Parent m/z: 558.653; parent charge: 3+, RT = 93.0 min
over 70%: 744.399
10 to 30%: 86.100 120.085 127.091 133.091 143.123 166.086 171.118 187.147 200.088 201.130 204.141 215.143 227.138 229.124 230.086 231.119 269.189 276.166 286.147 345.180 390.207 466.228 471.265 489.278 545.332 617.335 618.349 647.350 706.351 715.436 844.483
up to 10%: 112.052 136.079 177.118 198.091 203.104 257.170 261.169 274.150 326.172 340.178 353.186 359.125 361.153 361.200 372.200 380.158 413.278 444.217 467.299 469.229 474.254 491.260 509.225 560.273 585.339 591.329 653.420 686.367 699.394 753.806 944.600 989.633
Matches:
1) EFLVQVITPGVTNEK: 99%
Mods: none; Elemental formula: C76H124N18O24; Monoisotopic mass: 1672.9036 Da; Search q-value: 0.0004; Precursor neutral mass: 1672.937 Da; Order taken from the database: E1-F2, V6-T8, G10-V11, T12-N13, E14-K15
Assignments:
86.10: imm. L/I
120.09: imm. F
276.17: y2
372.20: b3-H2O
390.21: b3
444.22: internal VTNE
471.27: b4-H2O
489.28: b4
491.26: y4
617.34: b5
618.35: b5 isotope
647.35: y6
699.39: y13 2+
744.40: y7

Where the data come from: The sample: organism: Leptospira biflexa; strain: serovar Patoc strain Patoc 1 (Paris); fraction: gel section 9. Cleaved with trypsin. Instrument used: Q Exactive.